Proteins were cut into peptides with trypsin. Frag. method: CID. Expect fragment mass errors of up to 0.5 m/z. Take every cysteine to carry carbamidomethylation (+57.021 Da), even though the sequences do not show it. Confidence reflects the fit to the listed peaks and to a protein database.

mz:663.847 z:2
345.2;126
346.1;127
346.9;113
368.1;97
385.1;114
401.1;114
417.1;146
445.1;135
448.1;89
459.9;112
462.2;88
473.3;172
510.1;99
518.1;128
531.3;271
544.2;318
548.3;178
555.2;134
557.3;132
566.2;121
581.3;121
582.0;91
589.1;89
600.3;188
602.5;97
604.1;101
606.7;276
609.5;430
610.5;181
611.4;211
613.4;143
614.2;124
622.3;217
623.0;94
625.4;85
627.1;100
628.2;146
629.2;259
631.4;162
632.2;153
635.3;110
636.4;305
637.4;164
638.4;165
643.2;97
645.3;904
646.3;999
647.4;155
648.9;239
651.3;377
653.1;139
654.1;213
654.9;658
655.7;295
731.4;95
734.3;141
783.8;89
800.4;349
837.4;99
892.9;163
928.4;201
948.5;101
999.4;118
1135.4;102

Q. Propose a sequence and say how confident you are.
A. VNNAQQQAQVAR
Match confidence: 0.99

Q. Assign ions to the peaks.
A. 345.2 = y3; 473.3 = y4; 510.1 = b5-17; 544.2 = y5; 557.3 = y10^2+; 654.9 = parent-18^2+; 800.4 = y7; 928.4 = y8; 999.4 = y9

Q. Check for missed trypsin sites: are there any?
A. The peptide contains none.